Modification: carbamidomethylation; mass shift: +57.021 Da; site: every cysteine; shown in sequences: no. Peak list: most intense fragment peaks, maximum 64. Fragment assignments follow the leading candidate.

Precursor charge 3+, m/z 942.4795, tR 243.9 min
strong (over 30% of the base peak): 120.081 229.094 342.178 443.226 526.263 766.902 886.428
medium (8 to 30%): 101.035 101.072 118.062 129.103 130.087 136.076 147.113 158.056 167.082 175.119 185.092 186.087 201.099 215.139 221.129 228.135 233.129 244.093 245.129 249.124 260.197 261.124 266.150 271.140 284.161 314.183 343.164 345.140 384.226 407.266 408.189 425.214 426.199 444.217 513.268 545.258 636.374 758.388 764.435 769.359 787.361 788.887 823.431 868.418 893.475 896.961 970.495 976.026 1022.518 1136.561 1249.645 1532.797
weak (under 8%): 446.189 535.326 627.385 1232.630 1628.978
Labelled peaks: 147.11: y_1, 260.20: y_2, 407.27: y_3, 535.33: y_4, 636.37: y_5, 764.44: y_6, 893.48: y_7, 1022.52: y_8, 1136.56: y_9, 1249.65: y_10, 1532.80: y_13, 766.90: y_13++, 896.96: y_15++, 970.50: y_16++, 101.04: b_1, 229.09: b_2, 342.18: b_3, 443.23: b_4, 787.36: b_7, 886.43: b_8, 129.10: y_1-H2O, 130.09: y_1-NH3, 758.39: y_13-NH3++, 425.21: b_4-H2O, 426.20: b_4-NH3, 526.26: b_5-H2O, 868.42: b_8-H2O, 201.10: a_2, 314.18: a_3, 167.08: int PS-H2O, 185.09: int PS, 215.14: int LT, 228.14: int QV, 233.13: int PY-CO, 244.09: int DQ, 245.13: int FP, 261.12: int PY, 266.15: int PSV-H2O, 284.16: int PSV, 343.16: int DQV, 345.14: int TDQ, 446.19: int TTDQ, 101.07: immonium Q, 120.08: immonium F, 136.08: immonium Y
Top candidate: [Carbamyl]-GQLTTDQVFPYPSVLNEEQTQFLK - 90%
Mods: carbamylation on the N-terminus | Molecular formula: C127H193N31O42 | Calculated mass: 2824.3919 Da | Share of listed intensity explained: 77% | Bond coverage: 18 of 23 | Source protein: Very long-chain specific acyl-CoA dehydrogenase, mitochondrial (ACADVL, P49748) | Species: Homo sapiens

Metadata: Organism(s): Homo sapiens. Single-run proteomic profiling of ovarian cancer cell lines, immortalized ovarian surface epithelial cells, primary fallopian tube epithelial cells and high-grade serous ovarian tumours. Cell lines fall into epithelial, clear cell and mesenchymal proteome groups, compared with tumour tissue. Sample details: material: cell line; strain: SNU119. Proteolytic enzyme: trypsin. MS/MS fragmentation: HCD.